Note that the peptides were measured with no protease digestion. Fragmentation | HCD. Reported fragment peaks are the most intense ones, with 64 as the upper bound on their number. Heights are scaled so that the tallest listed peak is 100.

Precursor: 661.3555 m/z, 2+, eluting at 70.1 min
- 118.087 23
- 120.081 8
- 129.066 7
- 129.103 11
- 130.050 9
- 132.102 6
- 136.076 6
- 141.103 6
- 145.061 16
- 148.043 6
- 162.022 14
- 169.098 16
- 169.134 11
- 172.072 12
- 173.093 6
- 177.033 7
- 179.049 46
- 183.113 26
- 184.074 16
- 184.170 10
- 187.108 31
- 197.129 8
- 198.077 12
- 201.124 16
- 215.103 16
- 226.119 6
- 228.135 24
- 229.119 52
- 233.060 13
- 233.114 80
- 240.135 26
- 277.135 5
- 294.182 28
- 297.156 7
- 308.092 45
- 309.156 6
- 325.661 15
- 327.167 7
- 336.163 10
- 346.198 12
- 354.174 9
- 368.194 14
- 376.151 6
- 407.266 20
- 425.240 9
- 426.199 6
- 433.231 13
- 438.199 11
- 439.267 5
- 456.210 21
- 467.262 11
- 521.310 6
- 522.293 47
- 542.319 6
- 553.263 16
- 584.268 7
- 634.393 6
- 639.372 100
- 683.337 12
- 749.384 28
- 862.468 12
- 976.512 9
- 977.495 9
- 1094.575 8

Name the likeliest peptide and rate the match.
GAVPAASEPPVLDV
Conf.: 99%

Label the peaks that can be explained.
639.372: y6; 233.114: y2; 522.293: int. PPVLD; 294.182: int. PPV; 240.135: int. PAA; 228.135: b3; 118.087: y1; 456.210: int. PAASE; 407.266: int. PPVL; 553.263: int. PAASEP; 215.103: y2-H2O; 346.198: y3; 683.337: b8; 467.262: b6; 425.240: int. PVLD; 976.512: b11; 1094.575: y11; 129.066: b2; 327.167: int. PAAS; 542.319: y5; 439.267: a6